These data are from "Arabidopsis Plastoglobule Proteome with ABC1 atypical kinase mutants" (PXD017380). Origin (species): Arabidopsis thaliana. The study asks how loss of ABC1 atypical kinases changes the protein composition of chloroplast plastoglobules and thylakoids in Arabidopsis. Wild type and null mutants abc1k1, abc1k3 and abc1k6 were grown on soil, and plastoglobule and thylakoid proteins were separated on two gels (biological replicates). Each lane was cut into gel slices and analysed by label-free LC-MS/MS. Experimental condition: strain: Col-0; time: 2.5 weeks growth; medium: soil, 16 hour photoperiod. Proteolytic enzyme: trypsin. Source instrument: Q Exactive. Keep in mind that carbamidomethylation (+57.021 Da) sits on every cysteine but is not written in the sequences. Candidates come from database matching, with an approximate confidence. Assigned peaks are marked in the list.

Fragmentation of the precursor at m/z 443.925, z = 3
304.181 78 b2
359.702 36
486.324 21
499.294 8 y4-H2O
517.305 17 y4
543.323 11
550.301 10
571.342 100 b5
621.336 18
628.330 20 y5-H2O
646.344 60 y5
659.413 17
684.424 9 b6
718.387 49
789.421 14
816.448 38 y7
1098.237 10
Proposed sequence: RFPIGLEEQIK (0.99)
Calculated monoisotopic mass: 1328.7452 Da
Matched intensity: 64%
Bonds covered: 5 of 10
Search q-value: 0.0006
Precursor neutral mass: 1328.753 Da
Order taken from the database: R1-F2, P3-I4, E8-K11